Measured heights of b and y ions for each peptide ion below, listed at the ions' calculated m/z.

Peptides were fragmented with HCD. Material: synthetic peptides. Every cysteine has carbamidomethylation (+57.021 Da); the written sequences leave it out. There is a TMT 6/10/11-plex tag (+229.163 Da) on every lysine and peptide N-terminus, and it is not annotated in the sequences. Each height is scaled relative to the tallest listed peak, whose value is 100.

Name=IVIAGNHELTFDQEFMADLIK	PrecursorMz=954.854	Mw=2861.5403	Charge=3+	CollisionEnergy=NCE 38
# Product m/z,abundance,label
1323.718,7,y9
1176.694,6,b9
1066.617,18,y7
1063.610,11,b8
934.567,9,b7
919.548,23,y6
898.973,15,b14^2+
834.451,9,b13^2+
797.508,64,b6
788.508,30,y5
770.422,28,b12^2+
717.471,27,y4
683.465,13,b5
639.374,12,b10^2+
626.444,15,b4
602.444,41,y3
588.851,36,b9^2+
555.407,18,b3
532.309,100,b8^2+
489.360,31,y2
467.787,53,b7^2+
442.323,17,b2
376.276,73,y1
343.254,25,b1
END

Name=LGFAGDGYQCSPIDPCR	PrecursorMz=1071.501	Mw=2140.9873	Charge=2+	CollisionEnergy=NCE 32
# Product m/z,abundance,label
1710.799,7,b14
1524.621,1,y13
1385.636,2,b11
1352.572,6,y11
1298.604,2,b10
1138.573,3,b9
1010.514,2,b8
1004.429,1,y8
847.451,2,b7
844.398,2,y7
790.430,19,b6
757.366,3,y6
675.403,2,b5
618.381,4,b4
547.344,6,b3
547.229,1,y4
432.202,100,y3
400.276,4,b2
343.254,7,b1
175.119,5,y1
END

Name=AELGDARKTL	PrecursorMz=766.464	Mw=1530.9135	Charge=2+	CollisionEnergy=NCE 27
# Product m/z,abundance,label
1231.721,4,y9
1102.678,5,y8
989.594,3,y7
817.546,91,y5
715.382,100,b5
700.917,11,b9^2+
650.393,9,b8^2+
600.355,3,b4
590.407,4,y3
551.843,14,y8^2+
543.334,6,b3
430.250,12,b2
409.276,19,y5^2+
301.207,7,b1
END

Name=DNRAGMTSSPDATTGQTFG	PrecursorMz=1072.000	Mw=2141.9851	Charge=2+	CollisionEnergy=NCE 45
# Product m/z,abundance,label
1361.632,15,b11
1149.552,4,b9
1062.520,4,b8
975.488,2,b7
874.440,4,b6
767.362,2,b13^2+
743.400,5,b5
716.838,10,b12^2+
681.319,100,b11^2+
623.806,3,b10^2+
615.341,12,b3
575.280,17,b9^2+
459.240,17,b2
345.197,68,b1
324.155,3,y3
223.108,26,y2
END

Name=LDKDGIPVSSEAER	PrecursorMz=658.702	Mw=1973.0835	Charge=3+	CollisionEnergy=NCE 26
# Product m/z,abundance,label
1159.559,1,y11
1100.672,8,b6
1044.532,28,y10
987.511,1,y9
900.493,26,b13^2+
874.427,52,y8
835.972,10,b12^2+
816.426,6,y13^2+
800.453,20,b11^2+
777.374,2,y7
758.912,25,y12^2+
735.932,2,b10^2+
692.416,3,b9^2+
678.305,7,y6
648.900,10,b8^2+
599.366,2,b7^2+
591.273,1,y5
550.839,100,b6^2+
494.297,10,b5^2+
465.787,82,b4^2+
458.281,11,b2
437.717,12,y8^2+
408.273,2,b3^2+
375.199,10,y3
343.254,3,b1
175.119,17,y1
END

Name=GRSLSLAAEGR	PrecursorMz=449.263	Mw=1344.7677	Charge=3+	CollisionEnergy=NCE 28
# Product m/z,abundance,label
816.457,4,y8
703.373,6,y7
616.341,8,y6
586.335,17,b10^2+
557.825,100,b9^2+
503.257,25,y5
493.303,25,b8^2+
457.785,15,b7^2+
432.220,16,y4
422.266,5,b6^2+
365.724,7,b5^2+
361.183,5,y3
322.208,3,b4^2+
308.674,2,y6^2+
265.666,6,b3^2+
252.132,1,y5^2+
232.140,59,y2
222.150,7,b2^2+
175.119,7,y1
END

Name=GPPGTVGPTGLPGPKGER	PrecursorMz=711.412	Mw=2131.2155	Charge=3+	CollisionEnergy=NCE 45
# Product m/z,abundance,label
1748.986,5,y16
1651.933,3,y15
1594.911,3,y14
1493.864,5,y13
1394.795,20,y12
1337.774,12,y11
1240.721,11,y10
1163.662,5,b11
1139.673,15,y9
1082.652,4,y8
1050.578,11,b10
993.557,4,b9
969.568,86,y7
923.523,2,y17^2+
892.509,1,b8
874.996,2,y16^2+
872.515,14,y6
826.470,2,y15^2+
815.494,16,y5
797.959,1,y14^2+
795.456,82,b7
747.435,2,y13^2+
738.435,43,b6
697.901,8,y12^2+
669.391,5,y11^2+
639.366,100,b5
570.340,3,y9^2+
541.830,2,y8^2+
538.319,45,b4
485.288,31,y7^2+
436.761,3,y6^2+
384.244,29,b2
361.183,9,y3
304.162,3,y2
287.192,86,b1
181.095,14,y3^2+
175.119,37,y1
END

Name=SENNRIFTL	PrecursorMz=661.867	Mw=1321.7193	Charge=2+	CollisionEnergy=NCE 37
# Product m/z,abundance,label
1006.532,11,y8
877.489,16,y7
763.446,5,y6
674.331,16,b4
649.403,5,y5
596.320,26,b8^2+
560.288,32,b3
545.796,32,b7^2+
472.262,21,b6^2+
446.245,37,b2
415.720,100,b5^2+
317.202,32,b1
233.150,37,y2
132.102,5,y1
END

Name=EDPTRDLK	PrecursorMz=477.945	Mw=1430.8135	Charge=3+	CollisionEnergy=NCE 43
# Product m/z,abundance,label
672.340,2,b4
604.387,13,y3
571.292,3,b3
537.311,3,y7^2+
489.360,17,y2
479.798,80,y6^2+
474.240,100,b2
472.238,6,b6^2+
380.748,3,y4^2+
376.276,22,y1
359.213,18,b1
END

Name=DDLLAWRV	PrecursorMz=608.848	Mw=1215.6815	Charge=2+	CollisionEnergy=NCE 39
# Product m/z,abundance,label
943.509,10,b6
872.499,21,y7
757.429,100,b5
686.392,76,b4
644.388,7,y5
573.308,62,b3
550.309,13,b7^2+
531.304,10,y4
460.224,87,b2
345.197,26,b1
274.187,7,y2
END

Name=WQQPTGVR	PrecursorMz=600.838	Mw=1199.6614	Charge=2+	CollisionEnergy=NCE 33
# Product m/z,abundance,label
927.489,12,b6
785.426,25,y7
672.367,38,b3
544.308,25,b2
529.309,25,y5
416.250,38,b1
175.119,100,y1
END

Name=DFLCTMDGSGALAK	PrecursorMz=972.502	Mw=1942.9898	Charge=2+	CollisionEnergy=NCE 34
# Product m/z,abundance,label
1568.729,6,b13
1497.692,6,b12
1452.739,3,y12
1384.607,9,b11
1339.655,15,y11
1313.570,4,b10
1256.549,6,b9
1179.624,12,y10
1169.517,5,b8
1112.495,54,b7
1078.576,17,y9
997.468,11,b6
947.536,24,y8
866.428,25,b5
832.509,100,y7
775.488,11,y6
765.380,38,b4
688.456,25,y5
631.434,11,y4
605.350,66,b3
560.397,36,y3
492.266,81,b2
447.313,70,y2
376.276,95,y1
345.197,97,b1
END